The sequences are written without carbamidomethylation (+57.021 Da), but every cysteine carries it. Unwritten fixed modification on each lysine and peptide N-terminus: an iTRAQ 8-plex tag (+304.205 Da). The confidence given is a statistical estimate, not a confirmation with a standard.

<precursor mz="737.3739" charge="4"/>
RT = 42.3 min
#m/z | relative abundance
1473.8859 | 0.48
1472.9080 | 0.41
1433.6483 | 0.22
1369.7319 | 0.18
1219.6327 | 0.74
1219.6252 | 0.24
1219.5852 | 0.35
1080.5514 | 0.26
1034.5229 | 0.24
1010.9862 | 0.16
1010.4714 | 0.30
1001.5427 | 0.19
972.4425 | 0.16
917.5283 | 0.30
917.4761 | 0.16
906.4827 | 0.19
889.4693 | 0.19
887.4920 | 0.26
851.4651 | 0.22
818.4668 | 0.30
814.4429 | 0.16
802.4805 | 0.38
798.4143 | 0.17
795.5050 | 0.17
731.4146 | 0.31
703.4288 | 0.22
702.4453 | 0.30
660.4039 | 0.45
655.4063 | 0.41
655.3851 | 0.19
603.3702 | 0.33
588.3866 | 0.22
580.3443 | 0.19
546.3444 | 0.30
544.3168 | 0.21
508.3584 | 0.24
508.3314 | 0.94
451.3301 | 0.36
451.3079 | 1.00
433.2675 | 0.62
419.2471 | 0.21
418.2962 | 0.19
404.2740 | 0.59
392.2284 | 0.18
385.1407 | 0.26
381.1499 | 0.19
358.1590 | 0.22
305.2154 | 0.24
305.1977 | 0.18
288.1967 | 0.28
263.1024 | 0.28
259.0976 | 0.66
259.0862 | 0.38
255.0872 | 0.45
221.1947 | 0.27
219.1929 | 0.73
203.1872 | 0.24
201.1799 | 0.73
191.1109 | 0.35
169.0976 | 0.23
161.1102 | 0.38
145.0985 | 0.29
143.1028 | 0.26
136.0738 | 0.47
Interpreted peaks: 136.0738 Imm-Y, 433.2675 b1, 451.3079 y1, 508.3314 y2, 546.3444 b2, 603.3702 b3, 655.4063 y3, 660.4039 b4, 731.4146 b5, 802.4805 y4, 818.4668 b6, 887.4920 b7-18, 1034.5229 b8, 1080.5514 y6, 1219.6252 b10
Candidate sequences:
1) QLGGASSENAVFDASQYDFFGK 0.99
Chemical formula: C118[13C]14H196N32[15N]2O42
Calculated monoisotopic mass: 2945.4657 Da
Precursor error: +0.3 ppm
Matched intensity: 31%
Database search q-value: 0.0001
Protein match: mRNA decay factor PAT1 domain-containing protein (Ahy_A08g040230, A0A445BZ74)
Observed mass: 2945.466 Da

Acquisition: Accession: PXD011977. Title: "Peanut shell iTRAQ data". This sample is of Arachis hypogaea origin. The sample: run type: fraction series; material: shell; extract: high-pH reversed-phase peptide fraction; itraq channels: mixed treatment conditions. The digestion used trypsin. Spectra from TripleTOF 5600.